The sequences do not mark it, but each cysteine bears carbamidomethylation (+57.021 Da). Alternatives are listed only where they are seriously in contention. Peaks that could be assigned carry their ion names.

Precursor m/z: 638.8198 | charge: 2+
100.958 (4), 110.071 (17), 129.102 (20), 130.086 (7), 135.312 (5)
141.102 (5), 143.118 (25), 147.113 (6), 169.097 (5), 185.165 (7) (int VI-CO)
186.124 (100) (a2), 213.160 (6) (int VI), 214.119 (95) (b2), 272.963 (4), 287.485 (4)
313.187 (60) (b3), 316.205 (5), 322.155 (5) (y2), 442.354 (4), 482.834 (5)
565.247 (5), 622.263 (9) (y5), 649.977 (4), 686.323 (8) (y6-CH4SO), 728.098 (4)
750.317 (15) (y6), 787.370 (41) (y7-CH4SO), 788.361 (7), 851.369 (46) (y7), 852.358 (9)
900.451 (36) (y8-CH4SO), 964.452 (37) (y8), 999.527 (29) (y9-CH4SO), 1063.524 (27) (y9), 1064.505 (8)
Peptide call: NVVITQGNEM(ox)R
How sure: 99%
Precursor mass error: +0.7 ppm
Share of listed intensity explained: 77%
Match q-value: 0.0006
Source protein: Hydrogenase maturation factor HypA (hypA, A0A293UX62)
Protein positions: 98-108
Protein's organism: Helicobacter pylori
Measured neutral mass: 1275.625 Da

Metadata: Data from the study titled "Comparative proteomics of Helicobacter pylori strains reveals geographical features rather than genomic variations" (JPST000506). Sample conditions: organism: Helicobacter pylori. The peptides come from proteins digested with trypsin.